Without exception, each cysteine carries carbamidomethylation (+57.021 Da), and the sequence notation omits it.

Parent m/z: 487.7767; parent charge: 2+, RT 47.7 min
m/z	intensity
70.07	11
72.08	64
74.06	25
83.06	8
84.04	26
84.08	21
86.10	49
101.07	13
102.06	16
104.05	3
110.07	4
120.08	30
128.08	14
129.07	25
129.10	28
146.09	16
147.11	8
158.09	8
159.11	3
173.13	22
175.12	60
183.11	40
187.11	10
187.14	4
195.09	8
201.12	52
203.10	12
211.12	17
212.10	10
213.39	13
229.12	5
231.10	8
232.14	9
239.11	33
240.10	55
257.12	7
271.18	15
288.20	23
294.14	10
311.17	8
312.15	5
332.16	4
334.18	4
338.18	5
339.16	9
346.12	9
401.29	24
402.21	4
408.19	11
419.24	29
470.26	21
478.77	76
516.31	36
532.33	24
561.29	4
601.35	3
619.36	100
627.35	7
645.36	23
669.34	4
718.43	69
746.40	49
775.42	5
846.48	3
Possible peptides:
1. QQVSLMIR [high]
Modifications: none
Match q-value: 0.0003
Neutral mass: 973.539 Da
Order not fixed by the main ion series: none
Fragment ions:
- immonium V, 72.08
- immonium Q-NH3, 84.04
- immonium L/I, 86.10
- a(1), 101.07
- immonium M, 104.05
- y(1)-NH3, 158.09
- int. VS-CO, 159.11
- int. SL-CO, 173.13
- y(1), 175.12
- int. SL-H2O, 183.11
- int. VS, 187.11
- int. SL, 201.12
- b(2)-H2O, 239.11
- b(2)-NH3, 240.10
- b(2), 257.12
- y(2)-NH3, 271.18
- y(2), 288.20
- int. SLM, 332.16
- b(3)-H2O, 338.18
- b(3)-NH3, 339.16
- y(3)-NH3, 402.21
- y(3), 419.24
- precursor-H2O++, 478.77
- y(4), 532.33
- y(5)-H2O, 601.35
- y(5), 619.36
- b(6)-H2O, 669.34
- y(6), 718.43
- y(7), 846.48

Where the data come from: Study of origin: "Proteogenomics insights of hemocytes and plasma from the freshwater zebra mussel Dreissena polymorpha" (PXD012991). Origin (species): Dreissena polymorpha. Digestion was done with trypsin. MS instrument: Q Exactive.